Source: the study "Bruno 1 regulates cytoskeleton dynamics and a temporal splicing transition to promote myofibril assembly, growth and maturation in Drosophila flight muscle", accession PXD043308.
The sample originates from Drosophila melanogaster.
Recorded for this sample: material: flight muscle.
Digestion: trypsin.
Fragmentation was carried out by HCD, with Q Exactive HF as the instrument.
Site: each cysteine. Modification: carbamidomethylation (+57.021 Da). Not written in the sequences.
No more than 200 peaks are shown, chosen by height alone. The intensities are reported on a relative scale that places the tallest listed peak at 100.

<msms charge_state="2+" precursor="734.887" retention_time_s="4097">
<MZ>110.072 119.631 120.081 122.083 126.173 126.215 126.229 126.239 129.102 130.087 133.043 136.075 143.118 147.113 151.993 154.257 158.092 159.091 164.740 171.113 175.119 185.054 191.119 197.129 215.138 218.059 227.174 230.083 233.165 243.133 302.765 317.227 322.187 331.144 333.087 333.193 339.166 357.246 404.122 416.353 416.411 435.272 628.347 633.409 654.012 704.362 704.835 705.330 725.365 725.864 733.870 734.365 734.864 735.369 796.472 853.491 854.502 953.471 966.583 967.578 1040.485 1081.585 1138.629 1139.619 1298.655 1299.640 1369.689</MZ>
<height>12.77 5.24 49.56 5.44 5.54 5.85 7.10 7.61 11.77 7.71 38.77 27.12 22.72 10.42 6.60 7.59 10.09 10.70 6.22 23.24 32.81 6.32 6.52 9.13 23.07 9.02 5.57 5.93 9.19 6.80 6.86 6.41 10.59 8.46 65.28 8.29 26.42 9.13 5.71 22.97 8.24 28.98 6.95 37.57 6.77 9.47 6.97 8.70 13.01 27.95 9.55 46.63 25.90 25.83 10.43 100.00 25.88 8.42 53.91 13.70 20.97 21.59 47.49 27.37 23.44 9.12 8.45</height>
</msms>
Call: VACGDLGYVVLFR - firm, 99%
Elemental formula: C67H105N17O18S
Theoretical neutral mass: 1467.7544 Da
Matched intensity: 54%
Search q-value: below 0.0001
Source protein: GH15894p (cg2736, Q9W0X1)
Measured neutral mass: 1467.759 Da
Order taken from the database: G4-D5
Peak annotations: 175.119 -> y1; 322.187 -> y2; 435.272 -> y3; 633.409 -> y5; 796.472 -> y6; 853.491 -> y7; 966.583 -> y8; 1138.629 -> y10; 1298.655 -> y11; 1369.689 -> y12; 171.113 -> b2; 331.144 -> b3; 158.092 -> y1-NH3; 143.118 -> a2; 218.059 -> internal CG; 333.087 -> internal CGD; 404.122 -> internal ACGD; 120.081 -> F immonium; 133.043 -> C(cam) immonium; 136.075 -> Y immonium; 854.502 -> y7+i; 967.578 -> y8+i